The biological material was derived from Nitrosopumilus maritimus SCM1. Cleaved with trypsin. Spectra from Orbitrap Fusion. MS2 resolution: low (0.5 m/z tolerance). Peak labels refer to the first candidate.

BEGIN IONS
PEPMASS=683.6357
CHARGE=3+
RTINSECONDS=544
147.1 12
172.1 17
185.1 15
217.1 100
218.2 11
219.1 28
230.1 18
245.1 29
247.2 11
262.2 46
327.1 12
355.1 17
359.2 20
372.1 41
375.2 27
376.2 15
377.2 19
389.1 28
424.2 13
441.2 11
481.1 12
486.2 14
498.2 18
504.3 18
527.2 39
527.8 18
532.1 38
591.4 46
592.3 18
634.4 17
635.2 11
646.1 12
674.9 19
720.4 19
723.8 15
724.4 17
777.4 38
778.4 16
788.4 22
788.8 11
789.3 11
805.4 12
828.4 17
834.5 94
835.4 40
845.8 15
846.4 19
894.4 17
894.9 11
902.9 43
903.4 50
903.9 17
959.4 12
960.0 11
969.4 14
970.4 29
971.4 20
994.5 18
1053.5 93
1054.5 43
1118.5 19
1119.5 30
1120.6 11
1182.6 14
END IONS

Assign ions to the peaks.
147.1 -> y1 +K; 377.2 -> y3 +TE; 634.4 -> y5 +EQ; 828.4 -> y7 +GH; 1053.5 -> y9 +PQ; 527.2 -> y9^2; 1182.6 -> y10 +E; 723.8 -> y12^2 +TY; 788.4 -> y13^2 +E; 846.4 -> y14^2 +D; 902.9 -> y15^2 +N; 959.4 -> y16^2 +L; 245.1 -> b2 +ML; 359.2 -> b3 +N; 217.1 -> a2; 1054.5 -> y9 isotope

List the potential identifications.
MLNDETYEPQGHEQTEK
Estimated confidence: very high, 99%

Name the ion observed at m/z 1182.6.
m/z 1182.6 is due to y10, that is, the last 10 residues (EPQGHEQTEK), charge 1+.

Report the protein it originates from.
Alba, DNA/RNA-binding protein (Nmar_0933, A9A2B8), residues 1 to 17.

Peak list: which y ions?
y1, y3, y5, y7, y9, y10, y12, y13, y14, y15 and y16.